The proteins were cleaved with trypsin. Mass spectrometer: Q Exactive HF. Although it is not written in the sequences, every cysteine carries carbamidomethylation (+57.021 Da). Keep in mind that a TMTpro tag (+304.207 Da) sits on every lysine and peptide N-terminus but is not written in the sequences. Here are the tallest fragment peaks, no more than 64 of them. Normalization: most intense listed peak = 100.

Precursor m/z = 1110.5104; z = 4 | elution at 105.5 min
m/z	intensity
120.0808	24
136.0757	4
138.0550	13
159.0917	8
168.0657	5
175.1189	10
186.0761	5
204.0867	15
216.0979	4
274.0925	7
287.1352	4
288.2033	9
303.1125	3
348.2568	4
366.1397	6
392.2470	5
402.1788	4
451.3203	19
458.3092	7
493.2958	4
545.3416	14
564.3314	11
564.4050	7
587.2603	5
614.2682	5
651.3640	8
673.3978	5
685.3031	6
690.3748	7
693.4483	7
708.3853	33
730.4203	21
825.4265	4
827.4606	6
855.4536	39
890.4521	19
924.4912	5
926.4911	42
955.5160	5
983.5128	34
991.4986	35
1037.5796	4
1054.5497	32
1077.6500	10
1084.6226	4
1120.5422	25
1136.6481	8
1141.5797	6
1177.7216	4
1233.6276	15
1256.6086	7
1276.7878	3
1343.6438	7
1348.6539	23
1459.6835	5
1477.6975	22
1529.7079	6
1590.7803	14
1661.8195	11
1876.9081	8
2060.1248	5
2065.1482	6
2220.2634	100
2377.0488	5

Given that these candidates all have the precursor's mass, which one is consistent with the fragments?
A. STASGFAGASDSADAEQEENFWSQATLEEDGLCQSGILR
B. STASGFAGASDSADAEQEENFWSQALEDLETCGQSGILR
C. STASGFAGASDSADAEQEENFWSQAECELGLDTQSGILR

B (STASGFAGASDSADAEQEENFWSQALEDLETCGQSGILR). Matches among the b and y ions: 22 for A, 29 for B and 22 for C.

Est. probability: 0.99
Peak assignments: b7 926.4911; b6 855.4536; y9 991.4986; b8 983.5128; b5 708.3853; b9 1054.5497; y10 1120.5422; imm(F) 120.0808; y12 1348.6539; y13 1477.6975; y7 730.4203; y8 890.4521; y11 1233.6276; y5 545.3416; y14 1590.7803; y15 1661.8195; b3 564.3314; y1 175.1189; y2 288.2033; b4 651.3640; y17 1876.9081; imm(W) 159.0917; b11 1256.6086; b5-H2O 690.3748; y4 458.3092; b12 1343.6438; b10 1141.5797; b14 1529.7079; a6 827.4606; y6 673.3978; b21 2377.0488; a8 955.5160; b1 392.2470; y13-H2O 1459.6835; int(WSQ) 402.1788; int(SQ) 216.0979; int(SQA) 287.1352; b2 493.2958